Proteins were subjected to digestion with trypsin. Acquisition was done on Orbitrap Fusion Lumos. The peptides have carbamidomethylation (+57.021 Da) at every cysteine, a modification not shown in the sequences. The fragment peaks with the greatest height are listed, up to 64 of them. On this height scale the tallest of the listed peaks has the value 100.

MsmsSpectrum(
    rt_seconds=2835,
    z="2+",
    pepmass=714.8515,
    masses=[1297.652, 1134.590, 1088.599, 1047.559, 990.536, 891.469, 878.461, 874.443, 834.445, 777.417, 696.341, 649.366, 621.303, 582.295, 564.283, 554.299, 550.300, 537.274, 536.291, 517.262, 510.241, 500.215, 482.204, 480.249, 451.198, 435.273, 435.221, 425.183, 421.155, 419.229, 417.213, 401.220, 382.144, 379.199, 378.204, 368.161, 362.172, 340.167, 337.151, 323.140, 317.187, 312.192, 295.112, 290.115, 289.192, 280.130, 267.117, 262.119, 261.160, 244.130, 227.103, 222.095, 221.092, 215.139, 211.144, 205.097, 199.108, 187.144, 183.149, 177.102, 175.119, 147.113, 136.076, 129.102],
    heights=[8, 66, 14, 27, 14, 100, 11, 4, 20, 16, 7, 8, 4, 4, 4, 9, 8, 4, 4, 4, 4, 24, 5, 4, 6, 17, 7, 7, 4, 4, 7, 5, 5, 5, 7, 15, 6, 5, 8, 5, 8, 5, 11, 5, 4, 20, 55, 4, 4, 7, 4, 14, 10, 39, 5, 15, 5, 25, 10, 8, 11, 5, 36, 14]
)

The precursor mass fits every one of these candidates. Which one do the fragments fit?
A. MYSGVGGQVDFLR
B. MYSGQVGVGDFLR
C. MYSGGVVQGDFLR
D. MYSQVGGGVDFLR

A (MYSGVGGQVDFLR).

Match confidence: confident, 99%
Peaks accounted for: 136.076 -> immonium Y, 175.119 -> y1, 244.130 -> SGV internal, 261.160 -> FL internal, 267.117 -> a2, 295.112 -> b2, 362.172 -> VDF internal, 382.144 -> b3, 421.155 -> b4-H2O, 435.273 -> y3, 550.300 -> y4, 649.366 -> y5, 834.445 -> y7, 874.443 -> y8-NH3, 891.469 -> y8, 990.536 -> y9, 1047.559 -> y10, 1134.590 -> y11, 1297.652 -> y12